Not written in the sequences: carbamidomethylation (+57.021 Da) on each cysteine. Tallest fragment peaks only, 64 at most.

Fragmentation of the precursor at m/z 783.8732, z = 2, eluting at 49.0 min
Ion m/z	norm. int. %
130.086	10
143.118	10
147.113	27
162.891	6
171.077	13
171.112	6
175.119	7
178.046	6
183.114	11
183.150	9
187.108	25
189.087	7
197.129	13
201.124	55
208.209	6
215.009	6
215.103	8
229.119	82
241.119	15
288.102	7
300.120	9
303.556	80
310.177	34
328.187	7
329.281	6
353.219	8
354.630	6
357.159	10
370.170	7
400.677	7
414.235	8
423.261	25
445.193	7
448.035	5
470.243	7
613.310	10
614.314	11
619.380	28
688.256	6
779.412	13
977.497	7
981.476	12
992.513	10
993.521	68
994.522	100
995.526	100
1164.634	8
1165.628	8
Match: LDVEESDCPVLYK
How sure: 0.99
Modifications: only the fixed ones
Monoisotopic mass: 1565.7283 Da
Precursor mass error: +2.2 ppm
Share of listed intensity explained: 34%
Bonds covered: 8 of 12
Protein match: Histidine-rich glycoprotein (hrg, A0A915VF08)
Position in protein: 74-86
Organism: Equus caballus
Observed mass: 1565.732 Da
Specificity: one end was not made by the enzyme
Ion assignments: 147.113 y1; 310.177 y2; 423.261 y3; 619.380 y5; 779.412 y6; 981.476 y8; 229.119 b2; 328.187 b3; 130.086 y1-17; 201.124 a2; 357.159 int CPV; 445.193 int VEES; 470.243 int CPVL

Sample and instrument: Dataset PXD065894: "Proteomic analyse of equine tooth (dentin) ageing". The sample under study is from Equus caballus. Sample details: material: dentin. Proteolytic enzyme: trypsin. For these measurements the instrument was Q Exactive HF.